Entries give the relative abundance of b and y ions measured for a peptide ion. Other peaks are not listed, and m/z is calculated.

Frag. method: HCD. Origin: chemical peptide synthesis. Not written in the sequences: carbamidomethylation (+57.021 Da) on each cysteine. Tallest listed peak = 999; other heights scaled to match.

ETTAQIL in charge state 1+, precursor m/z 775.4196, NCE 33
[132.102, 510] [y1],
[231.098, 245] [b2],
[245.186, 285] [y2],
[332.145, 530] [b3],
[373.245, 224] [y3],
[403.182, 632] [b4],
[531.241, 999] [b5],
[644.325, 347] [b6]

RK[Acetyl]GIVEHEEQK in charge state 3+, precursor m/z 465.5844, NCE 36
[147.113, 180] [y1],
[164.111, 20] [b2²⁺],
[192.621, 20] [b3²⁺],
[275.171, 80] [y2],
[327.214, 50] [b2],
[335.661, 190] [y5²⁺],
[363.219, 10] [b6²⁺],
[384.235, 370] [b3],
[404.214, 60] [y3],
[431.748, 490] [b7²⁺],
[449.717, 10] [y7²⁺],
[496.270, 460] [b8²⁺],
[497.319, 779] [b4],
[533.257, 170] [y4],
[560.791, 290] [b9²⁺],
[596.388, 410] [b5],
[624.820, 50] [b10²⁺],
[670.315, 170] [y5],
[725.430, 999] [b6],
[799.358, 90] [y6],
[862.489, 80] [b7],
[1120.575, 10] [b9]

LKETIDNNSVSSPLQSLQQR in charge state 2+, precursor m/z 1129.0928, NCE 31
[175.119, 222] [y1],
[242.186, 222] [b2],
[303.178, 206] [y2],
[371.229, 222] [b3],
[431.236, 254] [y3],
[472.277, 190] [b4],
[544.320, 159] [y4],
[585.361, 174] [b5],
[631.352, 507] [y5],
[700.388, 254] [b6],
[759.411, 270] [y6],
[779.403, 16] [y14²⁺],
[814.430, 95] [b7],
[872.495, 48] [y7],
[928.473, 111] [b8],
[969.548, 936] [y8],
[1015.505, 63] [b9],
[1056.580, 460] [y9],
[1072.551, 95] [y19²⁺],
[1114.574, 143] [b10],
[1143.612, 999] [y10],
[1201.606, 79] [b11],
[1242.680, 270] [y11],
[1288.638, 79] [b12],
[1329.712, 333] [y12],
[1443.755, 190] [y13],
[1498.775, 32] [b14],
[1557.798, 301] [y14],
[1626.833, 16] [b15],
[1672.825, 349] [y15],
[1785.909, 95] [y16],
[1886.957, 79] [y17]

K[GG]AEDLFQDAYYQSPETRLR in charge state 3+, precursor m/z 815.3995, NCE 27
[175.119, 50] [y1],
[314.182, 160] [b2],
[429.743, 40] [y7²⁺],
[443.225, 110] [b3],
[558.252, 30] [b4],
[575.304, 40] [y9²⁺],
[648.299, 20] [b10²⁺],
[656.836, 30] [y10²⁺],
[671.336, 70] [b5],
[692.354, 260] [y11²⁺],
[749.868, 90] [y12²⁺],
[813.897, 200] [y13²⁺],
[818.404, 30] [b6],
[887.431, 380] [y14²⁺],
[943.973, 320] [y15²⁺],
[1001.487, 410] [y16²⁺],
[1066.008, 999] [y17²⁺],
[1101.527, 460] [y18²⁺]